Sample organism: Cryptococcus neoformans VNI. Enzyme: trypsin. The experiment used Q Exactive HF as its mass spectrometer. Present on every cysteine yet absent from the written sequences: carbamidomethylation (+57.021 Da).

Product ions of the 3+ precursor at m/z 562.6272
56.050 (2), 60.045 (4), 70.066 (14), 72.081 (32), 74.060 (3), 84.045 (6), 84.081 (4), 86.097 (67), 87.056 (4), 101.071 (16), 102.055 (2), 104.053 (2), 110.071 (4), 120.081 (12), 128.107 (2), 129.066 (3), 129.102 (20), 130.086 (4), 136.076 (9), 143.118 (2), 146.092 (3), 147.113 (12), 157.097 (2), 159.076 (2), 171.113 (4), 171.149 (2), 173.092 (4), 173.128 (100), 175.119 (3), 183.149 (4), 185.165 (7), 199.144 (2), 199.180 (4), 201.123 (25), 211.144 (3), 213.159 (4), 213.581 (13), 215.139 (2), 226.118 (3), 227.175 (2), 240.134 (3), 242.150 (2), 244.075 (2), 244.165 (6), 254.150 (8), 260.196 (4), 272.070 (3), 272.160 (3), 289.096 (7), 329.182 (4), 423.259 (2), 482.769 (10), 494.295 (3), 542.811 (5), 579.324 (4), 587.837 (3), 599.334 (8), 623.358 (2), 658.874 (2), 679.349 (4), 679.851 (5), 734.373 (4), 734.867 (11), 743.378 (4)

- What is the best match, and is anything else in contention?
  SIQCPQHELVAYLK
How sure: 99%

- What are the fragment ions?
  147.113,y_1
74.060,y_1++
260.196,y_2
423.259,y_3
494.295,y_4
599.334,y_10++
679.349,y_11++
743.378,y_12++
201.123,b_2
329.182,b_3
129.102,y_1-H2O
130.086,y_1-NH3
734.373,y_12-H2O++
734.867,y_12-NH3++
60.045,a_1
173.128,a_2
143.118,internal VA-CO
171.113,internal VA
185.165,internal LV-CO
213.159,internal LV
226.118,internal PQ
242.150,internal IQ
289.096,internal QC
70.066,P immonium
72.081,V immonium
84.045,E-H2O immonium
84.081,K-NH3 immonium
86.097,L/I immonium
101.071,Q immonium
102.055,E immonium
110.071,H immonium
136.076,Y immonium
679.851,y_11++ isotope